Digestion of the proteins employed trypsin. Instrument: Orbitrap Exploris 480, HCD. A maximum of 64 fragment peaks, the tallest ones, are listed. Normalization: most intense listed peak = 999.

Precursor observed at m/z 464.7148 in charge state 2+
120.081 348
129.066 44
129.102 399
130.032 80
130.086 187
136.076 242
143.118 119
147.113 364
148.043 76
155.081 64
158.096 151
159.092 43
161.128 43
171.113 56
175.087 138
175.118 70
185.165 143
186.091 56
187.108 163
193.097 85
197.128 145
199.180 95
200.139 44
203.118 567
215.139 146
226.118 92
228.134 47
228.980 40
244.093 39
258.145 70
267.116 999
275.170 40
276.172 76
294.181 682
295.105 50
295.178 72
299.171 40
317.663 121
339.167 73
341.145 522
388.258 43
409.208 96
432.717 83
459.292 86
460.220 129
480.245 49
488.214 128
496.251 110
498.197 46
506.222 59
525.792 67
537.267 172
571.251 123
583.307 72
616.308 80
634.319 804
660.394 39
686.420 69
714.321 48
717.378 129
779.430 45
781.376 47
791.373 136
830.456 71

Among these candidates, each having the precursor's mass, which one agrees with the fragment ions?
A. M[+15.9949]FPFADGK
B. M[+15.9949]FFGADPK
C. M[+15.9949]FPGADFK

M[+15.9949]FPGADFK, listed as C.

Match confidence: 99%
Annotation:
y1	147.113
y2	294.181
y3	409.208
y4	480.245
y5	537.267
y6	634.319
y6++	317.663
y1-H2O	129.102
y1-NH3	130.086
y2-H2O	276.172
y6-H2O	616.308
b6-CH4SO	571.251
a2	267.116
prec-CH4SO++	432.717
int. GA	129.066
int. PG	155.081
int. PGA	226.118
int. GAD	244.093
int. PGAD	341.145
int. PGADF	488.214
imm F	120.081